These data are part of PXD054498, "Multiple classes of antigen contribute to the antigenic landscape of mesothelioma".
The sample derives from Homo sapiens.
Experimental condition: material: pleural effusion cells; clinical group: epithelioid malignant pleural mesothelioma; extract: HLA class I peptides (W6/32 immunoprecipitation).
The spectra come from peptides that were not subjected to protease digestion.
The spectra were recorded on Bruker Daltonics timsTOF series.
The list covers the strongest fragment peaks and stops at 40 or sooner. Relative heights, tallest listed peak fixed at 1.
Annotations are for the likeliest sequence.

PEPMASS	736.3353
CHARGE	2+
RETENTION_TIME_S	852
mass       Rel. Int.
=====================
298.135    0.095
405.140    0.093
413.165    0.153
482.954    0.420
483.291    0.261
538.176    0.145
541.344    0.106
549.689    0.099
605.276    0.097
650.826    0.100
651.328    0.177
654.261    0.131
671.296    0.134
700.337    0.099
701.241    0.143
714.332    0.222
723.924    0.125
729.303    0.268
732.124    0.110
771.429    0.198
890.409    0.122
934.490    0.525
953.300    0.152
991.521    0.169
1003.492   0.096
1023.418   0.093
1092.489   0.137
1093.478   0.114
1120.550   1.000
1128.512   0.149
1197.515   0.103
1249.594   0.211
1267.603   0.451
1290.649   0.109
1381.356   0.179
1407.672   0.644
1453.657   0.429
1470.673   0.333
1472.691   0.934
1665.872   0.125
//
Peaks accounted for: y(5) 538.176 | y(6) 701.241 | b(5) 541.344 | b(7) 771.429 | b(8) 934.490 | b(9) 991.521 | b(10) 1120.550 | b(11) 1267.603 | y(9)-CH4SO 1023.418 | b(11)-H2O 1249.594 | internal-GEM(+15.99)A 405.140
Possible peptides:
- VATLRETYGEM(+15.99)AD, 0.99
Elemental formula: C61H98N16O24S; Calculated mass: 1470.6661 Da; Error: -6.8 ppm; Explained intensity: 34%; Cleavages seen: 6 of 12; Source protein: Albumin (ALB, P02768); Residues whose order the peaks leave open: V1-R5, E6-T7, A12-D13